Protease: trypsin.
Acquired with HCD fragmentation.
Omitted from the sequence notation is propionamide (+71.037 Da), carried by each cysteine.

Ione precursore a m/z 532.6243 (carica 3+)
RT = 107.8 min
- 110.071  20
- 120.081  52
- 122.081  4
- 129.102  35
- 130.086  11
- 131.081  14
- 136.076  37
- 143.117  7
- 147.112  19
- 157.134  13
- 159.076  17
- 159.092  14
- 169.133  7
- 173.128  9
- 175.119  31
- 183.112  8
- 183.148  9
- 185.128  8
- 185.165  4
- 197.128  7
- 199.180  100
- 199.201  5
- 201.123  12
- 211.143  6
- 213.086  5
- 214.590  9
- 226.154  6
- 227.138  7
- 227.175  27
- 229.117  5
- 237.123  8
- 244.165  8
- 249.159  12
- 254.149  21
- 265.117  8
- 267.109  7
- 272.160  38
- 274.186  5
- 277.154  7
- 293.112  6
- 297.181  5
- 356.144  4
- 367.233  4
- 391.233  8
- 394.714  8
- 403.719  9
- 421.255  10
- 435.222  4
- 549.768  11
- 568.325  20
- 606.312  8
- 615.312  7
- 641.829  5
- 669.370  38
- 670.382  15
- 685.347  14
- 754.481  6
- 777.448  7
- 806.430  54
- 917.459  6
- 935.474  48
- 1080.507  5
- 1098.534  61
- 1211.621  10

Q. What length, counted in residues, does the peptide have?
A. Residue count: 13.

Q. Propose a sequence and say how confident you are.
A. ILSAIYEHTFFVR (0.99)

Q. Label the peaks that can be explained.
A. 110.071 [H immonium] | 120.081 [F immonium] | 131.081 [internal SA-CO] | 136.076 [Y immonium] | 157.134 [internal AI-CO] | 159.076 [internal SA] | 173.128 [internal LS-CO] | 175.119 [y1] | 183.112 [internal LS-H2O] | 185.128 [internal AI] | 199.180 [a2] | 201.123 [internal LS] | 227.175 [b2] | 249.159 [internal IY-CO] | 254.149 [internal LSA-H2O] | 265.117 [internal YE-CO] | 267.109 [internal EH] | 272.160 [internal LSA] | 274.186 [y2] | 277.154 [internal IY] | 293.112 [internal YE] | 367.233 [b4-H2O] | 394.714 [y6-H2O²⁺] | 403.719 [y6²⁺] | 421.255 [y3] | 435.222 [internal SAIY] | 549.768 [y8²⁺] | 568.325 [y4] | 606.312 [y9²⁺] | 641.829 [y10²⁺] | 669.370 [y5] | 685.347 [y11²⁺] | 806.430 [y6] | 917.459 [y7-H2O] | 935.474 [y7] | 1098.534 [y8] | 1211.621 [y9]